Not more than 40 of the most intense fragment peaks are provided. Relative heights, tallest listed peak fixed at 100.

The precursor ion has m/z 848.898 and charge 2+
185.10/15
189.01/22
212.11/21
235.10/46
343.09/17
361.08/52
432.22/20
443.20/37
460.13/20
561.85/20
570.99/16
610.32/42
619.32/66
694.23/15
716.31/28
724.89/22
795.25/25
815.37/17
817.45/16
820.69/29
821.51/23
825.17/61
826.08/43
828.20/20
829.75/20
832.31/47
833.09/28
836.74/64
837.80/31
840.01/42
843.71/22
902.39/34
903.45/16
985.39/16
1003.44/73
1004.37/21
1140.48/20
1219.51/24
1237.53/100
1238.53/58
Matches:
- STGDVPHTSVTGDSGSGK(+8) | very high, 99%
PTMs: a heavy SILAC label on K18 | Chemical formula: C61[13C]6H109N19[15N]2O30 | Monoisotopic mass: 1695.7791 Da | Measured neutral mass: 1695.781 Da | Residues the ladder does not order: S1-T2, G3-D4, T11-D13, S14-S16, G17-K18
Annotation:
189.01,b2
212.11,y2
343.09,b4-18
361.08,b4
432.22,a5
443.20,y5
460.13,b5
561.85,y12-18^2
570.99,y12^2
619.32,y13^2
694.23,b7
716.31,y8
795.25,b8
815.37,y9
840.01,p-18^2
902.39,y10
903.45,y10 isotope
985.39,y11-18
1003.44,y11
1004.37,y11 isotope
1140.48,y12
1219.51,y13-18
1237.53,y13
1238.53,y13 isotope

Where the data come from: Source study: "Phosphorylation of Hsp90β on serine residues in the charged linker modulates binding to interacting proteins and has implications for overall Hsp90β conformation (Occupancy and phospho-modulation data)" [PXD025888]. Sample organism: Homo sapiens. Spectra were acquired on Orbitrap Fusion. Expect fragment mass errors of up to 0.5 m/z.